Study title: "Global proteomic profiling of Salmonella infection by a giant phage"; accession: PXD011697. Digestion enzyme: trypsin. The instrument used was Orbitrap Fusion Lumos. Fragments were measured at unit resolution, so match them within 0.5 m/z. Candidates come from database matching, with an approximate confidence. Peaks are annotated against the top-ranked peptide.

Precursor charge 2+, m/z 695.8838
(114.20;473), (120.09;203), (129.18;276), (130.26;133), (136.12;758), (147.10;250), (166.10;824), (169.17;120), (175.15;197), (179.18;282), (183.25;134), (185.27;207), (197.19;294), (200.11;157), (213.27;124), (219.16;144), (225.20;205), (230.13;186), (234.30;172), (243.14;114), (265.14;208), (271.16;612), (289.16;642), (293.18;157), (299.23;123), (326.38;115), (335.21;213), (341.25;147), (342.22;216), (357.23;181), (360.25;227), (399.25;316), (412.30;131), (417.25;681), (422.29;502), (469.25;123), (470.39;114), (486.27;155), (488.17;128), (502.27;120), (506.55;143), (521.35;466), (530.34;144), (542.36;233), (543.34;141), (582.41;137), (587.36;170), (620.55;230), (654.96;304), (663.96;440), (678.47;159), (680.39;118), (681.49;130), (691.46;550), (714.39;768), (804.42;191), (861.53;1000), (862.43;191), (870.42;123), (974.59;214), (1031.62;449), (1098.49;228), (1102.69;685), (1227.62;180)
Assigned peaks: 147.10 is y1 | 234.30 is y2 | 335.21 is y3 | 422.29 is y4 | 521.35 is y5 | 620.55 is y6 | 691.46 is y7 | 804.42 is y8 | 861.53 is y9 | 974.59 is y10 | 1031.62 is y11 | 1102.69 is y12 | 289.16 is b2 | 360.25 is b3 | 417.25 is b4 | 530.34 is b5 | 587.36 is b6 | 870.42 is b9 | 129.18 is y1-H2O | 271.16 is b2-H2O | 342.22 is b3-H2O | 399.25 is b4-H2O | 114.20 is a1 | 502.27 is a5 | 862.43 is y9 iso1
Best candidate: [Acetyl]-VM[Oxidation]AGLGIAVVSTSK
Est. probability: 85%
Modified residues: acetylation on the N-terminus and oxidation on M2
Chemical formula: C60H107N15O20S
Calculated monoisotopic mass: 1389.7538 Da
Error: -0.5 ppm
Bond coverage: 12 of 13
Observed mass: 1389.753 Da